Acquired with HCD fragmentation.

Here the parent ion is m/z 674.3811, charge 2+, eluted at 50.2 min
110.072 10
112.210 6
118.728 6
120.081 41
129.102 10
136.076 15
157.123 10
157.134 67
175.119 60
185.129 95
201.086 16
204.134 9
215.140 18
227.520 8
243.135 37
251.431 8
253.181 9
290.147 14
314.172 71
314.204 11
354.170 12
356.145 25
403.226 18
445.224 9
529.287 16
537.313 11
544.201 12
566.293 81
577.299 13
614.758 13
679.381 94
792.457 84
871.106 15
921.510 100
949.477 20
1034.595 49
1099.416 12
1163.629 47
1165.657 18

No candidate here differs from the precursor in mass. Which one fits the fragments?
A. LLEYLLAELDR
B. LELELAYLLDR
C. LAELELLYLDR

C fits best.

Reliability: firm, 99%
Peak identities: 175.119 [y1], 290.147 [y2], 403.226 [y3], 566.293 [y4], 679.381 [y5], 792.457 [y6], 921.510 [y7], 1034.595 [y8], 1163.629 [y9], 185.129 [b2], 314.172 [b3], 157.134 [a2], 201.086 [int(AE)], 215.140 [int(EL-CO)], 243.135 [int(EL)], 136.076 [Imm-Y]